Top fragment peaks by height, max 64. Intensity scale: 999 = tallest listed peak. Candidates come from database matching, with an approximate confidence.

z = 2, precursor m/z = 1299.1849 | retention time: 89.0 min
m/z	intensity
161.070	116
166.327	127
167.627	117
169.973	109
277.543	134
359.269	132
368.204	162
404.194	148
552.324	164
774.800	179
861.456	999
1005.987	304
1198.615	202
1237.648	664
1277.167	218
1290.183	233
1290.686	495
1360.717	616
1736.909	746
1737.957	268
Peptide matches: {"AIPNRPPDAVLTDTTSLNQAALYR": "60%"}
Neutral mass: 2596.355 Da
Peak labels: 1237.648 (y(11)); 1736.909 (y(16)); 552.324 (b(5)); 861.456 (b(8)); 1360.717 (b(13)); 1198.615 (y(22)-NH3 2+); 1290.183 (precursor-H2O 2+); 368.204 (int. PNR); 1290.686 (precursor-H2O 2+ iso1)

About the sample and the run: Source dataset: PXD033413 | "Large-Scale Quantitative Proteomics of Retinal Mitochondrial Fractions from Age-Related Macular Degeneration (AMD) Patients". The sample originates from Homo sapiens. Conditions of this sample: material: retinal pigment epithelium, organelle-enriched fraction; clinical group: early AMD (Minnesota Grading System stage 2). enzyme=trypsin. Acquired on Orbitrap Fusion Lumos.